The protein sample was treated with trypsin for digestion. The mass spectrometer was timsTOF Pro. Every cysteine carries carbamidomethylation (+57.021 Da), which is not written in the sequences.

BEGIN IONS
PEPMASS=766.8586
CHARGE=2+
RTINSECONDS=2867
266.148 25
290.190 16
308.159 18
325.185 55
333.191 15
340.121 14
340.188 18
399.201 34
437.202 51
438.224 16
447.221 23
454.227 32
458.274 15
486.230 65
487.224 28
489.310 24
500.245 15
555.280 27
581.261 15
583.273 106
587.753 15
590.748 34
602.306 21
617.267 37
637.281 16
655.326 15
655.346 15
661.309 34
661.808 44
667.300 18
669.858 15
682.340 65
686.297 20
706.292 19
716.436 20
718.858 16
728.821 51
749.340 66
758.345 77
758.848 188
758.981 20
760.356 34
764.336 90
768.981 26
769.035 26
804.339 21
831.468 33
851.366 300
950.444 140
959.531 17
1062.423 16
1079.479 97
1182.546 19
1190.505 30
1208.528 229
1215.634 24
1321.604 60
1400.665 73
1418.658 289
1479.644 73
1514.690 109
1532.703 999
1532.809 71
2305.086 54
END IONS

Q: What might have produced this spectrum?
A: NPIEEVSFMSHDK 0.99

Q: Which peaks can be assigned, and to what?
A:
  1532.703 p
  851.366 y7
  1418.658 y12
  1208.528 y10
  950.444 y8
  583.273 b5
  1079.479 y9
  764.336 y6
  758.345 p-NH3^2
  1400.665 y12-H2O
  486.230 y4
  682.340 b6
  1321.604 y11
  325.185 b3
  437.202 b4-NH3
  661.808 y11^2 isotope
  617.267 y5
  399.201 y3
  661.309 y11^2
  454.227 b4
  1190.505 y10-H2O
  340.188 int. PIE
  308.159 b3-NH3
  655.326 int. PIEEVS

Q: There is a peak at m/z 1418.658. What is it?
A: For m/z 1418.658, the assignment is y12: the last 12 residues (PIEEVSFMSHDK), charge 1+.

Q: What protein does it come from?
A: C3/C5 convertase (cfb, A0A8C7RYX2, Oncorhynchus mykiss), residues 620 to 632; it is shared, with other genes numbering 5.

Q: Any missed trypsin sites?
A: None were missed.

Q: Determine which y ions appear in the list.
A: y3, y4, y5, y6, y7, y8, y9, y10, y11 and y12.